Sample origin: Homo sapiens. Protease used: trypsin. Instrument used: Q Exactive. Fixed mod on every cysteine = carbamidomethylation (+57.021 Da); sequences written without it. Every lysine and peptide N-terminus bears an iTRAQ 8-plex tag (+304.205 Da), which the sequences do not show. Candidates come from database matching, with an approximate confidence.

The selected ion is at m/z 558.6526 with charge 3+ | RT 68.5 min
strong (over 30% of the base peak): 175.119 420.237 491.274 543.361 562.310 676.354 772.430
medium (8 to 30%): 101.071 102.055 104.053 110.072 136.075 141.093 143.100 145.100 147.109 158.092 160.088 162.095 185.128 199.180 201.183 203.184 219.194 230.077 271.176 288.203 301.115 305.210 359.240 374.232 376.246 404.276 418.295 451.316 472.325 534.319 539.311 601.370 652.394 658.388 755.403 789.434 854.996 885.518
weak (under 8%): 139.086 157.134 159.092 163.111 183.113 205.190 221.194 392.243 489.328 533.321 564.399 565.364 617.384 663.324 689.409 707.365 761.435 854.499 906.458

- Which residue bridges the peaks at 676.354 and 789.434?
  The peaks are 113.080 apart, matching leucine or isoleucine (L/I) with residue mass 113.084.

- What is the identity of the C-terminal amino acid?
  The residue is arginine (R).

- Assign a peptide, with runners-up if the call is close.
  DAANLLNDALAIR (confidence 99%)

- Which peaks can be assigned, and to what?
  175.119 is y1 +R | 288.203 is y2 +I | 359.240 is y3 +A | 472.325 is y4 +L | 543.361 is y5 +A | 658.388 is y6 +D | 772.430 is y7 +N | 885.518 is y8 +L | 420.237 is b1 +D | 491.274 is b2 +A | 562.310 is b3 +A | 676.354 is b4 +N | 789.434 is b5 +L | 158.092 is y1-NH3 | 271.176 is y2-NH3 | 755.403 is y7-NH3 | 392.243 is a1 | 534.319 is a3 | 157.134 is int AL-CO | 185.128 is int AL | 230.077 is int ND | 301.115 is int NDA

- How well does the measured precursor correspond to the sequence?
  The calculated value is m/z 558.6544, and the resulting error is -3.3 ppm.

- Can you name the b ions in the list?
  b1, b2, b3, b4 and b5.

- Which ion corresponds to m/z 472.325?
  The peak at m/z 472.325 belongs to y4, i.e. the last 4 residues (LAIR), charge 1+.

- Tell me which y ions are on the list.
  y1, y2, y3, y4, y5, y6, y7 and y8.